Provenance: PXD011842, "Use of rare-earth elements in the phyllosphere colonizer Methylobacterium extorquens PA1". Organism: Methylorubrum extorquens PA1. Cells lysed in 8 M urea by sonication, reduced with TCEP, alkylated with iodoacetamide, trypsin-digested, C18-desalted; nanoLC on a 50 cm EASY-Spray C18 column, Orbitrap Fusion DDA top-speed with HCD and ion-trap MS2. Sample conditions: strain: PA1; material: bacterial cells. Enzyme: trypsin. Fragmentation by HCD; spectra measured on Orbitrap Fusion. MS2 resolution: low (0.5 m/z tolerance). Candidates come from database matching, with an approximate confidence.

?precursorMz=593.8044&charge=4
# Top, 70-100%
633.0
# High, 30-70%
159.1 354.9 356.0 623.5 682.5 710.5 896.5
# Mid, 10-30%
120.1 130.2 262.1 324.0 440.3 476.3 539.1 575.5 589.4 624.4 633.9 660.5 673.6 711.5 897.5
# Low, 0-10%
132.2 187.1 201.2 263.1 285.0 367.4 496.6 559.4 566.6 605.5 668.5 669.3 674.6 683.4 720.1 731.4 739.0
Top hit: WHDGKPVTVEDVIWSFDTLK - 99%
PTMs: none; Elemental formula: C111H162N26O32; Calculated mass: 2371.1848 Da; Observed mass: 2371.188 Da; Residues whose order the peaks leave open: W1-E10, D17-K20
Peak labels: 120.1: Imm-F, 159.1: Imm-W, 356.0: y6^2, 476.3: y4, 575.5: b10^2, 589.4: prec-18^4, 605.5: y5-18, 623.5: y5, 633.0: b11^2, 673.6: b12-18^2, 682.5: b12^2, 710.5: y6, 711.5: y6+i, 739.0: b13^2, 896.5: y7, 897.5: y7+i